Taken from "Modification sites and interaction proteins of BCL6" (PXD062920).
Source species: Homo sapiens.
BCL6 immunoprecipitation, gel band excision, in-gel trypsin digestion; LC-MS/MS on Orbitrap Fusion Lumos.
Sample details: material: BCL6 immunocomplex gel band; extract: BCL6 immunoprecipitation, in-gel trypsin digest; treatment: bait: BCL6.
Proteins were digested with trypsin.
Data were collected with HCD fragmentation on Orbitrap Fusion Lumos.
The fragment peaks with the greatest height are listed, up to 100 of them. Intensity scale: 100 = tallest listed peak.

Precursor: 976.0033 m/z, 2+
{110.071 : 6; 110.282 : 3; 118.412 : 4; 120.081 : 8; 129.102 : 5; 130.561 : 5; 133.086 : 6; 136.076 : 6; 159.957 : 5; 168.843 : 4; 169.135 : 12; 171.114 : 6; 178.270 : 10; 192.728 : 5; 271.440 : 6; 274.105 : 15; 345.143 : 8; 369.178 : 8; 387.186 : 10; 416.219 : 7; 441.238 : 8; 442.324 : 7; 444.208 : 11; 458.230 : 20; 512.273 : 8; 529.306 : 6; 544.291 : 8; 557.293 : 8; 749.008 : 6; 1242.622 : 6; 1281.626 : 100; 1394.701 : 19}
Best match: AVSDALLPSFSTFASGPAGR, 90%
Elemental formula: C87H135N23O28; Theoretical neutral mass: 1949.9847 Da; Matched intensity: 54%; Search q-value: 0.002; Protein: Krueppel-like factor 4 (KLF4, O43474); Location: 11-30; Order taken from the database: A1-V2, S3-A5, P8-A14, S15-R20
What each peak is: 1281.626 is y13, 1394.701 is y14, 274.105 is internal SDA, 444.208 is b5, 387.186 is internal SDAL, 557.293 is b6, 544.291 is y6, 120.081 is immonium F, 171.114 is b2